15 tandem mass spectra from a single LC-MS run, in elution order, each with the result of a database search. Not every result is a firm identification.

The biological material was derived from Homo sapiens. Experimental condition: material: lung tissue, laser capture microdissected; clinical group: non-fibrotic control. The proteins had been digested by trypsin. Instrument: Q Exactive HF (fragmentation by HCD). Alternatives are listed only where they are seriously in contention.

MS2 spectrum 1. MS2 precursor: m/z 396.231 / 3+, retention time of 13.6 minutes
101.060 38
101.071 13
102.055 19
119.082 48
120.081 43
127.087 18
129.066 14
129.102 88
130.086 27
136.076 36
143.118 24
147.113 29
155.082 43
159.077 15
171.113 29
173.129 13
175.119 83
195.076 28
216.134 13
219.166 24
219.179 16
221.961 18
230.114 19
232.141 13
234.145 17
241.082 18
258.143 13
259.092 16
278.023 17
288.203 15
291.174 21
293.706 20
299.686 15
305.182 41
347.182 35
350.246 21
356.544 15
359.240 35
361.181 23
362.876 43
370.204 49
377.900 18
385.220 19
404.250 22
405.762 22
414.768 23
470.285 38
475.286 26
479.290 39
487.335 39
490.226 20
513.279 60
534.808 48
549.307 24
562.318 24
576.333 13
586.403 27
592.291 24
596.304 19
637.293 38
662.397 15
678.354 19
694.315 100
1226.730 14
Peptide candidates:
1. TQEEIVAK(me)VR (fair)
Peak labels: 101.071 imm Q; 102.055 imm E; 175.119 y1; 230.114 b2; 293.706 y5^2; 350.246 y6^2; 405.762 y7-H2O^2; 414.768 y7^2; 470.285 y8-H2O^2; 479.290 y8^2; 487.335 y4; 534.808 y9-NH3^2; 586.403 y5

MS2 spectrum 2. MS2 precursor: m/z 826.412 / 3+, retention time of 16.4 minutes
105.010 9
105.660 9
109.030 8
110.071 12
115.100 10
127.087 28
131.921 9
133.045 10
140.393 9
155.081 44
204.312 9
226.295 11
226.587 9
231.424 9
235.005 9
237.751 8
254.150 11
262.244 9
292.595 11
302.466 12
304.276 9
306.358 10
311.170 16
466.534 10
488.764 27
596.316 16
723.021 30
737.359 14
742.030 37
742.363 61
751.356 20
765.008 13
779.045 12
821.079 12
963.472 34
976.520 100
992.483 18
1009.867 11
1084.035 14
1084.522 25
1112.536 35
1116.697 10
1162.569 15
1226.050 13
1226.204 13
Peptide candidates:
1. GPVGPSGPP(ox)GKDGTSGHP(ox)GPIGPP(ox)GPR (speculative)
Peak labels: 110.071 imm H; 127.087 a2; 155.081 b2; 254.150 b3; 311.170 b4; 488.764 y10^2; 596.316 y6; 742.030 y24^3; 742.363 y24^3 isotope; 751.356 b17^2; 963.472 y20^2; 976.520 y10; 1084.035 y23^2; 1112.536 y24^2

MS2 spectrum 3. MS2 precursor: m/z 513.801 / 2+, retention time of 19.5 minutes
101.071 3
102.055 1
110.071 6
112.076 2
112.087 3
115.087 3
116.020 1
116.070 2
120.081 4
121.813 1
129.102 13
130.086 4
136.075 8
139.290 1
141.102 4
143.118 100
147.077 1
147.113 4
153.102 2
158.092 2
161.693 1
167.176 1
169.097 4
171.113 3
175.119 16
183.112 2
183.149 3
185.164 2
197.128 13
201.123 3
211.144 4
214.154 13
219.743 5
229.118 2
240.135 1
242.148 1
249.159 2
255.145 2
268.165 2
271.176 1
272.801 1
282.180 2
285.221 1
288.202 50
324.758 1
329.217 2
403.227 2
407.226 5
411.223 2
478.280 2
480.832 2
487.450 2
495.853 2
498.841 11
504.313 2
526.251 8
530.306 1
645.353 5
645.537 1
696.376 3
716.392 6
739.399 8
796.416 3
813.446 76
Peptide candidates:
1. AK(me)PALEDLR (good)
Formula: C45H79N13O14 | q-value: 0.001 | Protein's organism: Homo sapiens
Peak labels: 102.055 imm E; 112.087 imm R-NH3; 141.102 int. PA-CO; 158.092 y1-NH3; 169.097 int. PA; 175.119 y1; 183.112 b4-NH3^2; 197.128 b2-NH3; 201.123 int. DL-CO; 214.154 b2; 229.118 int. DL; 271.176 y2-NH3; 282.180 int. PAL; 288.202 y2; 403.227 y3; 407.226 y7^2; 411.223 int. PALE; 478.280 y8^2; 526.251 int. PALED; 645.353 y5; 716.392 y6; 739.399 b7; 796.416 y7-NH3; 813.446 y7

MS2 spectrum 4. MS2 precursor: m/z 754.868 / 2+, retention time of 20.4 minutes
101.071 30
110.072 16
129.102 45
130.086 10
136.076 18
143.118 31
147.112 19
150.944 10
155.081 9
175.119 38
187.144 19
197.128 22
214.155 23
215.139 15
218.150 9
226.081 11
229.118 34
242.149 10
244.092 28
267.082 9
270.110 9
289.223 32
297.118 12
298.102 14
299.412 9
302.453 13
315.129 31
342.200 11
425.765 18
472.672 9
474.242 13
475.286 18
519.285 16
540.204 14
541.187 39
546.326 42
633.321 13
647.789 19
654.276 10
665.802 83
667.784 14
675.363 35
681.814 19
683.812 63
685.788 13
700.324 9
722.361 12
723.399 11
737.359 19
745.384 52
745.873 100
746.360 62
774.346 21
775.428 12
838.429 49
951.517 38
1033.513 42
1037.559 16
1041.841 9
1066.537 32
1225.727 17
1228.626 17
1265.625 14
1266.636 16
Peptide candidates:
1. QDAQDLYEAGEK(me)K (good)
Formula: C64H101N17O25 | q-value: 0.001 | Protein's organism: Homo sapiens
Peak labels: 101.071 a1; 129.102 y1-H2O; 130.086 y1-NH3; 136.076 imm Y; 147.112 y1; 226.081 b2-H2O; 229.118 int. DL; 244.092 b2; 289.223 y2; 297.118 b3-H2O; 298.102 b3-NH3; 315.129 b3; 475.286 y4; 540.204 b5-H2O; 541.187 b5-NH3; 546.326 y5; 633.321 y11^2; 654.276 b6-NH3; 675.363 y6; 681.814 b12^2; 838.429 y7; 951.517 y8; 1066.537 y9; 1265.625 y11; 1266.636 y11 isotope

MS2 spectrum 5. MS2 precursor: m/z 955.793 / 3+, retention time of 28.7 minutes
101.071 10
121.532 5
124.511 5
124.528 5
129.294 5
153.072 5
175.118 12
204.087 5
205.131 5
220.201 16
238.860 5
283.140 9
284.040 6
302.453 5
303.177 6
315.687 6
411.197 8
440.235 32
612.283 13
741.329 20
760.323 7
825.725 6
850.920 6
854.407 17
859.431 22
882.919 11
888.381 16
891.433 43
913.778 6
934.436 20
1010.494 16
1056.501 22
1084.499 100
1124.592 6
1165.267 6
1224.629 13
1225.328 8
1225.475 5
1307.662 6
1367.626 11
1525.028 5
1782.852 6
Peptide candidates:
1. SGQSEDRQPVP(ox)GQQMTLK(fo)IEGDHGAR (speculative)
2. SGQSEDRQPVPGQQM(ox)TLK(fo)IEGDHGAR (speculative)
The fragments leave the site open.
Peak labels under the best match: 101.071 imm Q; 175.118 y1; 303.177 y3; 440.235 y4; 612.283 y6; 741.329 y7; 760.323 b7; 854.407 y8; 882.919 y16-NH3^2; 888.381 b8; 891.433 y16^2; 1010.494 y9; 1056.501 a10; 1084.499 b10; 1224.629 y11

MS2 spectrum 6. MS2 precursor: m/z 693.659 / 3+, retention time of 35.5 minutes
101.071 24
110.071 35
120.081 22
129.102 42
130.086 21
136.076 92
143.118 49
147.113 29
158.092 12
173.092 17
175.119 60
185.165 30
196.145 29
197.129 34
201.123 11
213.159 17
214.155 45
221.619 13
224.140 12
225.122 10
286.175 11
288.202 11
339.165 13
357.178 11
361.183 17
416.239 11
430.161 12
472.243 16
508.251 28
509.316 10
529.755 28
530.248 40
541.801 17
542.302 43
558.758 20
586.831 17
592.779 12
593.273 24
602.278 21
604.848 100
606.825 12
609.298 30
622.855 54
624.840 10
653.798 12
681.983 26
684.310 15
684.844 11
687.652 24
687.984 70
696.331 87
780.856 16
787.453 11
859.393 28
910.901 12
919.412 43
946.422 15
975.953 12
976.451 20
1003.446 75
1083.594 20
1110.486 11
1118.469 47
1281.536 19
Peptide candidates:
1. QLNYK(me)HYDGSYSTFGER (good)
Formula: C93H131N25O30 | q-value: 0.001 | Protein's organism: Homo sapiens
Peak labels: 101.071 a1; 110.071 imm H; 120.081 imm F; 136.076 imm Y; 158.092 y1-NH3; 175.119 y1; 214.155 a2; 224.140 b2-H2O; 225.122 b2-NH3; 339.165 b3-NH3; 361.183 y3; 472.243 b7-H2O^2; 508.251 y4; 529.755 b8-H2O^2; 530.248 b8-NH3^2; 558.758 b9-NH3^2; 602.278 b10-NH3^2; 609.298 y5; 687.652 prec-H2O^3; 687.984 prec-NH3^3; 696.331 y6; 780.856 y13^2; 859.393 y7; 910.901 y15-NH3^2; 919.412 y15^2; 946.422 y8; 975.953 y16^2; 976.451 y16^2 isotope; 1003.446 y9; 1118.469 y10; 1281.536 y11

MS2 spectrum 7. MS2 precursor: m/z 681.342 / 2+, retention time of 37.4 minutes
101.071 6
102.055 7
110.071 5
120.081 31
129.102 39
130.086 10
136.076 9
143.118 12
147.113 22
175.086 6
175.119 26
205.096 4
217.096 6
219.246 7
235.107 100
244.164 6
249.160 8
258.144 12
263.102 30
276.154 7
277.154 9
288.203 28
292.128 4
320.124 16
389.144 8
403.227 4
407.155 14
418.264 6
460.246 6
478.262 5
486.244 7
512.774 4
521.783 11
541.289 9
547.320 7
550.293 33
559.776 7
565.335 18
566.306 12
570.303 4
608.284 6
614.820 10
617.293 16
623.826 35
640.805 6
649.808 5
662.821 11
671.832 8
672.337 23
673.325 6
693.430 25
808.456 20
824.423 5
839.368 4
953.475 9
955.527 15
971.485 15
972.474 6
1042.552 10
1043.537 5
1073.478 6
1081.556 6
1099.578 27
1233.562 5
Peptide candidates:
1. DFGSFDKFK(me)EK (good)
Formula: C64H92N14O19 | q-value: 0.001 | Protein's organism: Homo sapiens
Peak labels: 102.055 imm E; 120.081 imm F; 129.102 y1-H2O; 130.086 y1-NH3; 147.113 y1; 205.096 int. FG; 235.107 a2; 258.144 y2-H2O; 263.102 b2; 276.154 y2; 292.128 a3; 320.124 b3; 389.144 b4-H2O; 407.155 b4; 418.264 y3; 478.262 y7^2; 512.774 y8-H2O^2; 521.783 y8^2; 541.289 y9-H2O^2; 547.320 y4-H2O; 550.293 y9^2; 565.335 y4; 608.284 b10^2; 614.820 y10-H2O^2; 623.826 y10^2; 672.337 prec-H2O^2; 693.430 y5; 808.456 y6; 955.527 y7; 1042.552 y8; 1099.578 y9

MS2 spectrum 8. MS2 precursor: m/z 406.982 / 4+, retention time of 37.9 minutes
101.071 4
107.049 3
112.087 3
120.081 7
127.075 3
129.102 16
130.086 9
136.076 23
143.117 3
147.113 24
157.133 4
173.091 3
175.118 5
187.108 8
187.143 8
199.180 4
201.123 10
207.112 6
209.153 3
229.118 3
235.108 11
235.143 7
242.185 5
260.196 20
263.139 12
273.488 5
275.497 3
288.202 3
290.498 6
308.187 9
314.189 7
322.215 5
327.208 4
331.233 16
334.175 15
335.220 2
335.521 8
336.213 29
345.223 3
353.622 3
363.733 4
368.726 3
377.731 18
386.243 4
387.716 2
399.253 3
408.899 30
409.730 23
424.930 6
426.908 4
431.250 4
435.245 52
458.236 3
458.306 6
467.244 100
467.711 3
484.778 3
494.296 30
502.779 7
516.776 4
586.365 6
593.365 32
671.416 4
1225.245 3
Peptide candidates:
1. RK(me)TVTAM(ox)DVVYALK (fair)
Peak labels: 112.087 imm R-NH3; 129.102 y1-H2O; 130.086 y1-NH3; 136.076 imm Y; 147.113 y1; 173.091 int. TA; 201.123 int. TV; 207.112 int. YA-CO; 235.108 int. YA; 235.143 int. VY-CO; 242.185 y2-H2O; 260.196 y2; 263.139 int. VY; 273.488 b7^3; 327.208 b6-H2O^2; 331.233 y3; 334.175 int. VYA; 336.213 b6^2; 409.730 b7^2; 458.236 b8-H2O^2; 467.244 b8^2; 494.296 y4; 516.776 b9^2; 593.365 y5; 671.416 b6

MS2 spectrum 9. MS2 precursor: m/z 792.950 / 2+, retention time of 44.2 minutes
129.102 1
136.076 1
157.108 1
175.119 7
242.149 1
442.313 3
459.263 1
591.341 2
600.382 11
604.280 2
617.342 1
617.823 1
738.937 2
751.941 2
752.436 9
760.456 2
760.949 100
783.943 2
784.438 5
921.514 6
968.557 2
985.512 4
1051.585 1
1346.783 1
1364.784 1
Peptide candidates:
1. RVTIM(ox)PK(fo)DIQLAR (tentative)
Peak labels: 157.108 y1-H2O; 175.119 y1; 600.382 y5; 617.342 b5; 760.949 prec-CH4SO^2; 783.943 prec-H2O^2; 784.438 prec-NH3^2; 921.514 b8-CH4SO; 968.557 y8; 985.512 b8; 1051.585 y9-CH4SO; 1346.783 b12-CH4SO; 1364.784 y12-CH4SO

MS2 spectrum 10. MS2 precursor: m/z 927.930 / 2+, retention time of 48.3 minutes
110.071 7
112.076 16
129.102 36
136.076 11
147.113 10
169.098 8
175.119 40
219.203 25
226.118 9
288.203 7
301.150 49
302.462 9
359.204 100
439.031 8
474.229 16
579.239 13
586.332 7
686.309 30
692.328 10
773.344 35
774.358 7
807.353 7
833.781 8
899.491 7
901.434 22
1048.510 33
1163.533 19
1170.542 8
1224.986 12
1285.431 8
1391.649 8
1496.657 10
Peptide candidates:
1. SGK(fo)YDLDFKSPDDPSR (fair)
2. (fo)-SGKYDLDFKSPDDPSR (speculative)
The fragments leave the site open.
Protein's organism: Homo sapiens
Peak labels under the best match: 136.076 imm Y; 175.119 y1; 301.150 b3; 359.204 y3; 474.229 y4; 579.239 b5; 686.309 y6; 692.328 b6; 773.344 y7; 807.353 b7; 901.434 y8; 1048.510 y9; 1163.533 y10; 1391.649 y12; 1496.657 b13

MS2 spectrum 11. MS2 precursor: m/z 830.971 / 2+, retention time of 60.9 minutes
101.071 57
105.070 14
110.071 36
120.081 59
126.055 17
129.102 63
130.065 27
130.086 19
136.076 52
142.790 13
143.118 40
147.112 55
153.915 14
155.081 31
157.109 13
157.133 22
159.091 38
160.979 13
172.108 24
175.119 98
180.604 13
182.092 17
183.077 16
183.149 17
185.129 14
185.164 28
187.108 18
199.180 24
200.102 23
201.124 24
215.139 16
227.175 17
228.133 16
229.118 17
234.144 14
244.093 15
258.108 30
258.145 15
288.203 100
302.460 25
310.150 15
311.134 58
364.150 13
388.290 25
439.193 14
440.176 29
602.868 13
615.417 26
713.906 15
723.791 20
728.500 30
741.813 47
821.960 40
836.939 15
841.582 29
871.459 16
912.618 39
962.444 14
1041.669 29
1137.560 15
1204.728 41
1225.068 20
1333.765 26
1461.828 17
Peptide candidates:
1. QAQEYEALLNIK(me)VK (good)
Formula: C75H125N19O23 | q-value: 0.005 | Protein's organism: Homo sapiens
Peak labels: 101.071 a1; 129.102 y1-H2O; 130.086 y1-NH3; 136.076 imm Y; 147.112 y1; 172.108 a2; 182.092 b2-H2O; 183.077 b2-NH3; 200.102 b2; 310.150 b3-H2O; 311.134 b3-NH3; 364.150 int. YEA; 388.290 y3; 439.193 b4-H2O; 440.176 b4-NH3; 602.868 y10^2; 615.417 y5; 728.500 y6; 821.960 prec-H2O^2; 841.582 y7; 912.618 y8; 1041.669 y9; 1204.728 y10; 1333.765 y11; 1461.828 y12

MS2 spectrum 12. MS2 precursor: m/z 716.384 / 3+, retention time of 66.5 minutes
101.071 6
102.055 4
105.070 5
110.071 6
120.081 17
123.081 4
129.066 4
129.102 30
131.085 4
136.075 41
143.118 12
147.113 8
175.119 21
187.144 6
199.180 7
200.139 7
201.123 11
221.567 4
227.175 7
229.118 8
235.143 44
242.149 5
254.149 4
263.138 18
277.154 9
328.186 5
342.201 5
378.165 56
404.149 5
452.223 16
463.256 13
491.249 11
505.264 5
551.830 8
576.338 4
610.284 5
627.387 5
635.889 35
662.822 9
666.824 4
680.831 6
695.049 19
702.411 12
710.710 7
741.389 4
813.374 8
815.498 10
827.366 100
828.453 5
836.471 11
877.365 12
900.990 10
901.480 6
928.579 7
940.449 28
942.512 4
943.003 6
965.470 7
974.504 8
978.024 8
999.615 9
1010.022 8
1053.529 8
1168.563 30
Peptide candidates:
1. KAM(ox)EGAGTDEK(me)ALIEILATR (fair)
2. KAM(ox)EGAGTDE(me)KALIEILATR (speculative)
The fragments leave the site open.
Protein's organism: Homo sapiens
Peak labels under the best match: 102.055 imm E; 175.119 y1; 200.139 b2; 610.284 b12^2; 635.889 y11^2; 666.824 b13^2; 695.049 prec-CH4SO^3; 702.411 y6; 710.710 prec-NH3^3; 813.374 b9-CH4SO; 815.498 y7; 836.471 y16^2; 877.365 b9; 928.579 y8; 974.504 y18^2; 978.024 y19-CH4SO^2; 999.615 y9; 1010.022 y19^2

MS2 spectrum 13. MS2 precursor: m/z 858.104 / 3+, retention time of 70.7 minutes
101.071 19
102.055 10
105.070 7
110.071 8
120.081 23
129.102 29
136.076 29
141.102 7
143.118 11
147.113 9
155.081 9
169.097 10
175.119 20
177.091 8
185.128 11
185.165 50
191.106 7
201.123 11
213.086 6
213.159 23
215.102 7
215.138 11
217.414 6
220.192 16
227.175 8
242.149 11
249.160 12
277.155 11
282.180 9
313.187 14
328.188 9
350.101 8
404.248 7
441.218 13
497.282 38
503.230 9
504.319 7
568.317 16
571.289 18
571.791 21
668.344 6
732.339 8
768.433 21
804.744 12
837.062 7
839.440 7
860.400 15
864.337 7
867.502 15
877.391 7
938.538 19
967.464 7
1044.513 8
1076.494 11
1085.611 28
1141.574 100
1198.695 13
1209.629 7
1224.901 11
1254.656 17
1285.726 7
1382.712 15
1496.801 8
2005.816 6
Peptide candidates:
1. LVDSSM(ox)DIQAIQLPALQYQHER selected as M+1 (firm)
Formula: C111H179N31O37S | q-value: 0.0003 | Protein's organism: Homo sapiens
Peak labels: 101.071 imm Q; 102.055 imm E; 110.071 imm H; 136.076 imm Y; 175.119 y1; 185.165 a2; 213.159 b2; 282.180 int. LPA; 313.187 int. IQA; 328.188 b3; 350.101 int. SM(ox)D; 441.218 y3; 571.289 y9^2; 571.791 y9^2 isotope; 732.339 y5; 839.440 y14-NH3^2; 860.400 y6; 877.391 b8; 1044.513 y8; 1076.494 b10; 1141.574 y9; 1254.656 y10; 1382.712 y11

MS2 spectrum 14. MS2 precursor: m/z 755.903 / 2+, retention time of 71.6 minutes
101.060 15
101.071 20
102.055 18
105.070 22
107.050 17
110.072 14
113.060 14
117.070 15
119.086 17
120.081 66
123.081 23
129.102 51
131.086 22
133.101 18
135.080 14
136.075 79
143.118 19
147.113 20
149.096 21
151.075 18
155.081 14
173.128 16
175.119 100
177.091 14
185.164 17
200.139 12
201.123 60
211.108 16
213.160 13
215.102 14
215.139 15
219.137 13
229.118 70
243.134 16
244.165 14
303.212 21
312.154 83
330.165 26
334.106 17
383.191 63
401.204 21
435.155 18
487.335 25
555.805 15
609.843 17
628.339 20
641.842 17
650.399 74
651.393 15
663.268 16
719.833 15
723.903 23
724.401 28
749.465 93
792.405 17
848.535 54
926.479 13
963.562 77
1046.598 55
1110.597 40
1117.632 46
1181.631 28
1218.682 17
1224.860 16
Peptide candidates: none found

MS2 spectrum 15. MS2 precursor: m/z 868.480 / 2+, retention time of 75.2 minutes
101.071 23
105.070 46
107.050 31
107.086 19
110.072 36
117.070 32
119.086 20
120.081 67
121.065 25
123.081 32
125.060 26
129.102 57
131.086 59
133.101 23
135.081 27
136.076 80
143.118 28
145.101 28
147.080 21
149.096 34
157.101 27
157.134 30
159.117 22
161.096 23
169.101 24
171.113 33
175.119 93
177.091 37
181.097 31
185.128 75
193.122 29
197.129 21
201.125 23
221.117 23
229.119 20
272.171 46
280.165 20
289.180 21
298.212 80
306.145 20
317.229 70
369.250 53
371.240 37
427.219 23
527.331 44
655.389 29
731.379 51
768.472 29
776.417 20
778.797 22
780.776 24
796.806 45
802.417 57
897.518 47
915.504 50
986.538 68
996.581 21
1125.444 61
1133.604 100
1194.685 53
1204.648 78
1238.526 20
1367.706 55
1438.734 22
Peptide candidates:
1. ALLAYAFALAGNQDK(me)R (good)
Formula: C79H126N22O22 | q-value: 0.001 | Protein's organism: Homo sapiens
Peak labels: 101.071 imm Q; 120.081 imm F; 136.076 imm Y; 157.134 a2; 175.119 y1; 185.128 b2; 298.212 b3; 306.145 int. AYA; 317.229 y2; 369.250 b4; 731.379 y6; 776.417 y14^2; 802.417 y7; 915.504 y8; 986.538 y9; 1133.604 y10; 1204.648 y11; 1367.706 y12; 1438.734 y13